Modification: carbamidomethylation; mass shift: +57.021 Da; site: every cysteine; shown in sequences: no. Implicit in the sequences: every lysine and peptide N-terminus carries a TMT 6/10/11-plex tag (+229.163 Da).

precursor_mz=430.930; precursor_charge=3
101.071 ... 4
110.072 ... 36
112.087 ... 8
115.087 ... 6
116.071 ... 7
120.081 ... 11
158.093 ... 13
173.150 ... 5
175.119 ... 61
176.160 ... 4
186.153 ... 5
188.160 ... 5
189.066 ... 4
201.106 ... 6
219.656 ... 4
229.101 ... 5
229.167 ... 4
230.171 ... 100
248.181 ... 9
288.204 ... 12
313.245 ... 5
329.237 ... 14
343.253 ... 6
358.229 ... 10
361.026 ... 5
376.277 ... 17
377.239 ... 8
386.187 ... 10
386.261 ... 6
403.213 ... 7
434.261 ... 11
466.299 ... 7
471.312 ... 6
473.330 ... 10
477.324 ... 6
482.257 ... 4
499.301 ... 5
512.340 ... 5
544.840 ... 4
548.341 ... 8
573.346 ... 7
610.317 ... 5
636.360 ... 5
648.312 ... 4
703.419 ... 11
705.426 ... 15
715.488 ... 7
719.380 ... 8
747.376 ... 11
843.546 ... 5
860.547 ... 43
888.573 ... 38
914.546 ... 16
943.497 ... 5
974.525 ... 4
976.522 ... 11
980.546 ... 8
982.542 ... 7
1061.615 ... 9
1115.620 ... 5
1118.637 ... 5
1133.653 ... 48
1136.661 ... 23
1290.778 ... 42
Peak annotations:
m/z 175.119: y1 +R
m/z 403.213: y3 +PM
m/z 914.546: y6 +GPK
m/z 377.239: b1 +F
m/z 434.261: b2 +G
m/z 888.573: b4 +PK
m/z 158.093: y1-NH3
m/z 386.187: y3-NH3
m/z 1290.778: parent
m/z 512.340: internal GPK
m/z 112.087: imm(R-NH3)
m/z 120.081: imm(F)
m/z 230.171: cleaved tag
Peptide: FGPKPMR
Confidence in the match: 80%
Not ruled out: none of these, probability 20%
Neutral mass: 1289.768 Da

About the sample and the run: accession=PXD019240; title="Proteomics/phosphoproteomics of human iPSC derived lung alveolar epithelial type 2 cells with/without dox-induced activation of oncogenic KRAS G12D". This one is from Homo sapiens. Conditions of this sample: strain: iPSC line with NKX2-1 GFP and SFTPC tdTomato reporters; material: iPSC-derived alveolar epithelial type 2 cells; genotype: doxycycline-inducible KRAS G12D in AAVS1; extract: whole proteome; tmt mix: doxycycline vs vehicle. The sample was digested using trypsin. Note that the instrument was Q Exactive HF-X. The peak lists were processed by MaxQuant, which moves fragments of known charge to their 1+ m/z.